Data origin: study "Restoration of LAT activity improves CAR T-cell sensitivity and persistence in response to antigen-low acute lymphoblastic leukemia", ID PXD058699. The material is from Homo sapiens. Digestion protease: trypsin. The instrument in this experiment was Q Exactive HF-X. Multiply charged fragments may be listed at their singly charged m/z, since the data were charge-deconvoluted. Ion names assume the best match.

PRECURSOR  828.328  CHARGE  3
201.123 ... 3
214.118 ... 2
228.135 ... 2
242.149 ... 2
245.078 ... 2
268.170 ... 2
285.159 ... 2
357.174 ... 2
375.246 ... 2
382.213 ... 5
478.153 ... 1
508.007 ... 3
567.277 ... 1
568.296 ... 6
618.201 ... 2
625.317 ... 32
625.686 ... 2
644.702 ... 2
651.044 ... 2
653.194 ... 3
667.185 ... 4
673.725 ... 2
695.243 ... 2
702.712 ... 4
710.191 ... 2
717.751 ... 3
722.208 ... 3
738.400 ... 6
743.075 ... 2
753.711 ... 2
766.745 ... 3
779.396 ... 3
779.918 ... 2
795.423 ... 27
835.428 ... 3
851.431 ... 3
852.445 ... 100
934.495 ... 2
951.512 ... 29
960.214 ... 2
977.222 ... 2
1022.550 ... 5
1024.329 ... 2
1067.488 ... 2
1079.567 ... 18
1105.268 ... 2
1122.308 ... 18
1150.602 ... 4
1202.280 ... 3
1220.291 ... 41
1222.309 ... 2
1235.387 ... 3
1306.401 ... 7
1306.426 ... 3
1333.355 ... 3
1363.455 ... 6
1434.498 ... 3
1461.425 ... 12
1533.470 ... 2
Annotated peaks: {"y2": 268.170, "y3": 382.213, "y4": 568.296, "y5": 625.317, "y6": 738.400, "y7": 795.423, "y8": 852.445, "y9": 951.512, "y10": 1022.550, "y11": 1079.567, "y12": 1150.602, "b8": 1105.268, "b9": 1220.291, "b10": 1333.355, "b10++": 667.185, "b11++": 702.712, "b12": 1461.425, "b13++": 766.745, "y8-NH3": 835.428, "y9-NH3": 934.495, "b9-H3PO4": 1122.308, "b9-H2O": 1202.280, "b10-H3PO4": 1235.387, "b10-H3PO4++": 618.201, "b11-H3PO4": 1306.426, "b12-H3PO4": 1363.455, "b12-H2O++": 722.208, "b13-H3PO4": 1434.498, "b13-H3PO4++": 717.751, "VGG internal": 214.118, "GAV internal": 228.135, "LAG internal": 242.149, "ED internal": 245.078, "GAVG internal": 285.159}
Peptide matches:
1. MES[Phospho]HS[Phospho]EDEDLAGAVGGLGWNSR[Label:13C(6)] - high
Formula: C89[13C]6H147N29O43P2S; Calculated monoisotopic mass: 2481.9605 Da; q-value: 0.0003; Protein: Protein HEXIM2 (HEXIM2, Q96MH2); Precursor neutral mass: 2481.962 Da; Residues whose order the peaks leave open: M1-E8, S21-R22